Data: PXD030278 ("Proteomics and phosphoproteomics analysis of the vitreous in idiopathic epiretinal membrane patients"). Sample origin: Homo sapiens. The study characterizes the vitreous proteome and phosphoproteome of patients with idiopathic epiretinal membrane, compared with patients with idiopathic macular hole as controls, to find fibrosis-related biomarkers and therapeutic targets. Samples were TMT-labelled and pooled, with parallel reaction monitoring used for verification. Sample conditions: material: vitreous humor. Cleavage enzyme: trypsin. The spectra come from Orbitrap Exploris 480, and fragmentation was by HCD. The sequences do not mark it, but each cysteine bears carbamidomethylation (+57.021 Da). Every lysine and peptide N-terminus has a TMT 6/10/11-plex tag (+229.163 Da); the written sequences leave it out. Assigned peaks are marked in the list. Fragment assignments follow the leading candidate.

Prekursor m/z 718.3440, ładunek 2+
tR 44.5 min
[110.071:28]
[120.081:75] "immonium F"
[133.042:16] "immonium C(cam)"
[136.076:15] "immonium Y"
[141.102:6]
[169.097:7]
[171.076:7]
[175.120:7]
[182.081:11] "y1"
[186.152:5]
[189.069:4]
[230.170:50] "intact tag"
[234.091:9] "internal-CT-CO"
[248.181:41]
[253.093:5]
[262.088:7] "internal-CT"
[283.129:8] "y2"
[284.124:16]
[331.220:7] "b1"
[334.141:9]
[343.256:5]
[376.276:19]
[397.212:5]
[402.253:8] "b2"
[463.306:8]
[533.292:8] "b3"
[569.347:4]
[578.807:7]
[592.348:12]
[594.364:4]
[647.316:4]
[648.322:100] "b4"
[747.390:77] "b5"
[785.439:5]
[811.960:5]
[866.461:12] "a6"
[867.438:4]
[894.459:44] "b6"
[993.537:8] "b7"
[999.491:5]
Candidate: TAMDVFVCTY
Certainty: secure
Modifications: only the fixed ones
Molecular formula: C61[13C]4H99N12[15N]O19S2
Precursor mass error: +0.6 ppm
Share of listed intensity explained: 67%
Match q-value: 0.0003
Species: Homo sapiens
Neutral mass: 1434.673 Da
Specificity: one end was not made by the enzyme
Order not fixed by the main ion series: none